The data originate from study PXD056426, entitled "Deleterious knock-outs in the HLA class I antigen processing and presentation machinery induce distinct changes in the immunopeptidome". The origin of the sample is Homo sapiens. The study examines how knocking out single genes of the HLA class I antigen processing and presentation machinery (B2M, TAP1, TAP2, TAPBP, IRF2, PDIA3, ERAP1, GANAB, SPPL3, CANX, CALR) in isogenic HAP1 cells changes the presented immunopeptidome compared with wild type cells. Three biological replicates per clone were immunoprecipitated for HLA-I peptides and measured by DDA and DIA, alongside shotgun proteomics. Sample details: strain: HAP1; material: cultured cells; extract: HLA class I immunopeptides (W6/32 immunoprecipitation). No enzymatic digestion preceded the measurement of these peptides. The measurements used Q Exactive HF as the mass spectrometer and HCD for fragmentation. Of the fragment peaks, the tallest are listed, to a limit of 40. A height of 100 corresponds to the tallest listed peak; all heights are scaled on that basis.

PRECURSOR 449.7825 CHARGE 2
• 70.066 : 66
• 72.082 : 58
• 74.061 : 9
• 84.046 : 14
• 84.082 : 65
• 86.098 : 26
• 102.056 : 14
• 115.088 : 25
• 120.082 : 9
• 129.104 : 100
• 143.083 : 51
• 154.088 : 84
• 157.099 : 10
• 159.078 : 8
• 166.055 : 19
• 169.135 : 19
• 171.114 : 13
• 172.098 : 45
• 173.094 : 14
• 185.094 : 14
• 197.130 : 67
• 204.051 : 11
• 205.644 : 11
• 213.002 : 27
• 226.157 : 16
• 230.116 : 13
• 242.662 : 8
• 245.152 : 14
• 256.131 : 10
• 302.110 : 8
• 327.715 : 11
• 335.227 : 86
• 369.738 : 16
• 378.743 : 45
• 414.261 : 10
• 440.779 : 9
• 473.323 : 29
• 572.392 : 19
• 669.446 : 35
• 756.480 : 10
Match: AASPVGKRL (high)
Molecular formula: C39H71N13O11 | Precursor error: +12.1 ppm | Share of listed intensity explained: 71% | Backbone bonds with an ion: 5 of 8 | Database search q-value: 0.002 | Protein's organism: Homo sapiens | Precursor neutral mass: 897.550 Da
Explained peaks:
• 70.066 : 66 <imm(P)>
• 72.082 : 58 <imm(V)>
• 74.061 : 9 <?>
• 84.046 : 14 <?>
• 84.082 : 65 <imm(K-NH3)>
• 86.098 : 26 <imm(L/I)>
• 102.056 : 14 <?>
• 115.088 : 25 <a2>
• 120.082 : 9 <?>
• 129.104 : 100 <int(VG-CO)>
• 143.083 : 51 <b2>
• 154.088 : 84 <?>
• 157.099 : 10 <int(VG)>
• 159.078 : 8 <int(AS)>
• 166.055 : 19 <?>
• 169.135 : 19 <int(PV-CO)>
• 171.114 : 13 <?>
• 172.098 : 45 <?>
• 173.094 : 14 <?>
• 185.094 : 14 <int(SP)>
• 197.130 : 67 <int(PV)>
• 204.051 : 11 <?>
• 205.644 : 11 <?>
• 213.002 : 27 <?>
• 226.157 : 16 <?>
• 230.116 : 13 <b3>
• 242.662 : 8 <?>
• 245.152 : 14 <?>
• 256.131 : 10 <int(ASP)>
• 302.110 : 8 <?>
• 327.715 : 11 <?>
• 335.227 : 86 <y6++>
• 369.738 : 16 <y7-H2O++>
• 378.743 : 45 <y7++>
• 414.261 : 10 <y8++>
• 440.779 : 9 <parent-H2O++>
• 473.323 : 29 <y4>
• 572.392 : 19 <y5>
• 669.446 : 35 <y6>
• 756.480 : 10 <y7>